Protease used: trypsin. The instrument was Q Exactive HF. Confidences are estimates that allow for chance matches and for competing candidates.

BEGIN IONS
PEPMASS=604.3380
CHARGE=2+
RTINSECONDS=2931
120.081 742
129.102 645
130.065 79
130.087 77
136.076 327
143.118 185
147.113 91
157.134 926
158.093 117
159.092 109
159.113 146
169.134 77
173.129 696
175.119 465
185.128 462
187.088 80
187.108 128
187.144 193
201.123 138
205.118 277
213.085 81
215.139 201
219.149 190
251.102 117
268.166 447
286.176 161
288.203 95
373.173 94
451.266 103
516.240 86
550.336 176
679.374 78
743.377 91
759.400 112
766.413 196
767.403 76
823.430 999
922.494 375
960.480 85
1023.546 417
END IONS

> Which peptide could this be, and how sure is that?
  AITVGSEVLYR (99%)

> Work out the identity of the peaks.
136.076  immonium Y
157.134  a2
158.093  y1-17
173.129  int(TV-28)
175.119  y1
185.128  b2
187.144  int(IT-28)
201.123  int(TV)
215.139  int(IT)
268.166  b3-18
286.176  b3
373.173  int(VGSE)
451.266  y3
550.336  y4
679.374  y5
766.413  y6
823.430  y7
922.494  y8
1023.546  y9